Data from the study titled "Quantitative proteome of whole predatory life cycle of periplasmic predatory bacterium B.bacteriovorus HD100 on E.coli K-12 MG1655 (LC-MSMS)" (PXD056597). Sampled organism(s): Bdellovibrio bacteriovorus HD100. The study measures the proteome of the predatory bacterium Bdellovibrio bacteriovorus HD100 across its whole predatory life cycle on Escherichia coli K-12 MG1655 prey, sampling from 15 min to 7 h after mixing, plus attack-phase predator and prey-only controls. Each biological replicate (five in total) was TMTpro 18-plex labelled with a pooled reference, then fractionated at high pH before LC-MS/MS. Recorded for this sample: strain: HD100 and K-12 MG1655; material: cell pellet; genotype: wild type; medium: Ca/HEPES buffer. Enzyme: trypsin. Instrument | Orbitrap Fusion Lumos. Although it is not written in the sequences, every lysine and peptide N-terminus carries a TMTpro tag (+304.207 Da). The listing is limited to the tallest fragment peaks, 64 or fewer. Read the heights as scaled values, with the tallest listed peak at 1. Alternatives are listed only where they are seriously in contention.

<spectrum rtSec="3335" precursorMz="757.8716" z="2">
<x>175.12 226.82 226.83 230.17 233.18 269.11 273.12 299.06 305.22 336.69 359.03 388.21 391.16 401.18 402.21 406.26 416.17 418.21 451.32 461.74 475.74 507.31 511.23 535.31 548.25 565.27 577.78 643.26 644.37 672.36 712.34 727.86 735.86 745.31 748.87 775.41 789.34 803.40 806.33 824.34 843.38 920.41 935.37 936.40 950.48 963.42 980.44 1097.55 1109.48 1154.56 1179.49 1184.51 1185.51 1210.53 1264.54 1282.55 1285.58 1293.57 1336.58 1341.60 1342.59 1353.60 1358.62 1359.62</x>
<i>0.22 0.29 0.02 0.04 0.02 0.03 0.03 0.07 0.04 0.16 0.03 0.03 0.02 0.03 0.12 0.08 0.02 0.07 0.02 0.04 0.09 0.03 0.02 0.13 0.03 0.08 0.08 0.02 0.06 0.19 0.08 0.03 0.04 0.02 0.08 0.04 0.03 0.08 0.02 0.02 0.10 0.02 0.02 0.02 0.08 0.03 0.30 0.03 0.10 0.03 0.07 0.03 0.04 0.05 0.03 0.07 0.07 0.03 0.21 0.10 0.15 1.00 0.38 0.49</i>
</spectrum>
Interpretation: TEHMFFGADR [99%]
Modified residues: only the fixed ones; Elemental formula: C61[13C]7H100N16[15N]2O19S; Calculated monoisotopic mass: 1513.7308 Da; Mass error: -1.4 ppm; Explained intensity: 36%; Bonds covered: 8 of 9; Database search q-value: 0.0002; From protein: Pyruvate, phosphate dikinase (ppdK, Q6MNT6); Protein positions: 589-598; Neutral mass: 1513.729 Da
What each peak is:
ion	m/z
y1	175.12
y2-NH3	273.12
tag ion	305.22
internal FGAD	391.16
y4-NH3	401.18
b1	406.26
internal HMF	416.17
y4	418.21
b5^2	475.74
a2	507.31
b2	535.31
y5-NH3	548.25
y5	565.27
b7^2	577.78
a3	644.37
b3	672.36
y6	712.34
prec-H2O^2	748.87
a4	775.41
b4	803.40
y7	843.38
b5	950.48
y8-NH3	963.42
y8	980.44
b6	1097.55
y9	1109.48
b7	1154.56